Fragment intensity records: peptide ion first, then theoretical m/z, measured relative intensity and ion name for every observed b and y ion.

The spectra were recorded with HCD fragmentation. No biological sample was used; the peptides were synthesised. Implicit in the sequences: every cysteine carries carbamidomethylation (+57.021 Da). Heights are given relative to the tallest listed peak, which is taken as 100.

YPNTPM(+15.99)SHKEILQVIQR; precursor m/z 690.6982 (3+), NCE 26
(261.123 29) [b2],
(416.262 29) [y3],
(476.214 29) [b4],
(515.330 29) [y4],
(536.748 29) [b9^2+],
(563.851 14) [y9^2+],
(601.269 29) [b10^2+],
(643.389 43) [y5],
(657.811 43) [b11^2+],
(714.353 29) [b12^2+],
(756.473 43) [y6],
(778.382 14) [b13^2+],
(797.940 100) [y13^2+],
(848.464 29) [y14^2+],
(869.557 29) [y7],
(905.486 100) [y15^2+],
(954.012 29) [y16^2+],
(998.599 29) [y8]

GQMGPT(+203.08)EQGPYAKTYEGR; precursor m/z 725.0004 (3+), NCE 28
(175.119 7) [y1],
(186.087 55) [b2],
(232.140 64) [y2],
(317.128 20) [b3],
(361.183 31) [y3],
(374.149 16) [b4],
(524.246 35) [y4],
(571.285 10) [y10^2+],
(625.294 81) [y5],
(635.315 18) [y11^2+],
(699.836 6) [y12^2+],
(753.389 47) [y6],
(824.426 29) [y7],
(928.937 24) [y15^2+],
(1084.542 44) [y9],
(1141.564 100) [y10],
(1269.622 55) [y11],
(1398.665 8) [y12]

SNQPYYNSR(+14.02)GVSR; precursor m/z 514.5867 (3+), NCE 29
(202.082 7) [b2],
(330.141 4) [b3],
(395.220 4) [y7^2+],
(476.752 7) [y8^2+],
(558.283 12) [y9^2+],
(606.810 100) [y10^2+],
(670.839 14) [y11^2+]

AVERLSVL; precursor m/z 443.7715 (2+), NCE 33
(132.102 46) [y1],
(171.113 19) [b2],
(228.632 1) [b4^2+],
(231.170 9) [y2],
(300.155 2) [b3],
(328.690 3) [b6^2+],
(456.257 14) [b4],
(569.341 9) [b5],
(587.388 17) [y5],
(656.373 75) [b6],
(716.430 100) [y6],
(755.441 39) [b7],
(815.499 10) [y7]

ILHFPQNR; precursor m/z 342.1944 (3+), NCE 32
(175.119 45) [y1],
(257.640 5) [y4^2+],
(289.162 21) [y2],
(364.234 22) [b3],
(399.704 11) [y6^2+],
(417.220 11) [y3],
(511.303 2) [b4],
(514.273 100) [y4],
(661.342 71) [y5],
(798.401 3) [y6]

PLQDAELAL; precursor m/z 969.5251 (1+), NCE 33
(211.144 47) [b2],
(339.203 98) [b3],
(454.230 100) [b4],
(525.267 45) [b5],
(654.309 83) [b6],
(767.393 23) [b7],
(838.430 8) [b8]

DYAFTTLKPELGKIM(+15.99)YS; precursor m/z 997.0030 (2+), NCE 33
(269.113 6) [y2],
(279.098 70) [b2],
(350.135 100) [b3],
(416.149 15) [y3],
(497.203 20) [b4],
(529.233 3) [y4],
(591.315 5) [y10^2+],
(598.251 10) [b5],
(657.328 5) [y5],
(699.298 8) [b6],
(714.349 10) [y6],
(748.905 3) [y13^2+],
(789.432 9) [b14^2+],
(812.383 5) [b7],
(822.439 5) [y14^2+],
(827.433 8) [y7],
(857.958 2) [y15^2+],
(862.950 4) [b15^2+],
(956.476 3) [y8],
(1053.529 37) [y9],
(1166.573 2) [b10],
(1181.623 12) [y10],
(1279.657 3) [b11],
(1294.708 4) [y11],
(1395.755 4) [y12]